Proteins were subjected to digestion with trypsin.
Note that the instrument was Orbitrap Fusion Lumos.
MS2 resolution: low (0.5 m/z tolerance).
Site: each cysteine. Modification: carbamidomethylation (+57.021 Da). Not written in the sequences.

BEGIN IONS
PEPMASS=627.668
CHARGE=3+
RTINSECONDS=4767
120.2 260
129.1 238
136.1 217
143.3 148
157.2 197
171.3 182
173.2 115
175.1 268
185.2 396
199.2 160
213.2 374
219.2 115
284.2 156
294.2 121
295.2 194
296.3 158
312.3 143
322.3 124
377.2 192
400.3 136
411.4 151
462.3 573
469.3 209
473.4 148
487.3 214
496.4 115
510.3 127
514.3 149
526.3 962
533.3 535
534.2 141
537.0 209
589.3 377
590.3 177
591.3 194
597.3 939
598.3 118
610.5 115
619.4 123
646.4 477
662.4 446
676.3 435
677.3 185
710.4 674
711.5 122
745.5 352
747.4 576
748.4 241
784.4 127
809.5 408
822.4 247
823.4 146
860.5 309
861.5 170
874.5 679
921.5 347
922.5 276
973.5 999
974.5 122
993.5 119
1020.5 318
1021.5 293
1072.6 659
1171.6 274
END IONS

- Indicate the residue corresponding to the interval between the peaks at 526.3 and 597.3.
  That is a gap of 71.0, so it matches alanine (A) (residue mass 71.0).

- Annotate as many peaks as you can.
  120.2 -> immonium F; 136.1 -> immonium Y; 175.1 -> y1; 322.3 -> y2; 400.3 -> a4; 469.3 -> y3; 487.3 -> b9²⁺; 526.3 -> y4; 537.0 -> b10²⁺; 591.3 -> b5; 597.3 -> y5; 598.3 -> y5 13C; 610.5 -> y11²⁺; 662.4 -> b6; 710.4 -> y6; 711.5 -> y6 13C; 809.5 -> y7; 874.5 -> b8; 973.5 -> b9; 974.5 -> b9 13C; 1072.6 -> b10; 1171.6 -> b11

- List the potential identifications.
  KIDAYAPDVVVLAGFM(ox)R, probability 0.99

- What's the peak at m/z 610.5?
  m/z 610.5 is identified as y11²⁺, representing the last 11 residues (PDVVVLAGFMR), charge 2+.

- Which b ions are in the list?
  b5, b6, b8, b9, b10 and b11.

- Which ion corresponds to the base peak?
  m/z 973.5 is due to b9, that is, the first 9 residues (KIDAYAPDV), charge 1+.